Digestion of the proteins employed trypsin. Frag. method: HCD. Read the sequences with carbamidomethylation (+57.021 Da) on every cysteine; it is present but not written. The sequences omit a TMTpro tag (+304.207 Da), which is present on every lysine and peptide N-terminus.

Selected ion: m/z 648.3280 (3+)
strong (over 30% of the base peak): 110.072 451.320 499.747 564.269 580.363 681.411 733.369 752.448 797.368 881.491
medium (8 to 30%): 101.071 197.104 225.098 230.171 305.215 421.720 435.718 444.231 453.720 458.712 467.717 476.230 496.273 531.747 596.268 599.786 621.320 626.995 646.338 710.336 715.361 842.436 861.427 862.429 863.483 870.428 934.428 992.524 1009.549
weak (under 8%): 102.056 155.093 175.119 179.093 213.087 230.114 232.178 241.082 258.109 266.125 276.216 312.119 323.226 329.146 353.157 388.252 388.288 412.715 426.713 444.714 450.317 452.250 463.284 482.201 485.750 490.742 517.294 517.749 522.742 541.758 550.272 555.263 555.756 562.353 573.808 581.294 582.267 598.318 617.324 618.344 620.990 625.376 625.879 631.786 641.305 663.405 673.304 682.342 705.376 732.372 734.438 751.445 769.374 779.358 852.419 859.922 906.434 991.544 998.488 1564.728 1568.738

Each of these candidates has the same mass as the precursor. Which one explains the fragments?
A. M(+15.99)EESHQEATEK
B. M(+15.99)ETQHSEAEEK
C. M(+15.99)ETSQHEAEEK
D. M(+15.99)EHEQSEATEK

A, M(+15.99)EESHQEATEK. Matches among the b and y ions: 17 for A, 7 for B, 8 for C and 10 for D.

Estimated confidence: near certain, 99%
Peak identities: 451.320 = y1; 580.363 = y2; 681.411 = y3; 752.448 = y4; 881.491 = y5; 1009.549 = y6; 573.808 = y7++; 617.324 = y8++; 452.250 = b1; 581.294 = b2; 710.336 = b3; 797.368 = b4; 934.428 = b5; 467.717 = b5++; 531.747 = b6++; 596.268 = b7++; 631.786 = b8++; 562.353 = y2-H2O; 663.405 = y3-H2O; 734.438 = y4-H2O; 863.483 = y5-H2O; 991.544 = y6-H2O; 992.524 = y6-NH3; 496.273 = y6-H2O++; 517.294 = b2-CH4SO; 646.338 = b3-CH4SO; 733.369 = b4-CH4SO; 779.358 = b4-H2O; 870.428 = b5-CH4SO; 458.712 = b5-H2O++; 998.488 = b6-CH4SO; 522.742 = b6-H2O++; 673.304 = b9-H2O++; 682.342 = a3; 769.374 = a4; 906.434 = a5; 626.995 = precursor-CH4SO+++; 197.104 = internal SH-CO; 225.098 = internal SH; 230.114 = internal QE-CO; 258.109 = internal QE; 266.125 = internal HQ; 329.146 = internal QEA; 353.157 = internal SHQ; 482.201 = internal ESHQ; 101.071 = imm(Q); 102.056 = imm(E); 110.072 = imm(H); 305.215 = cleaved tag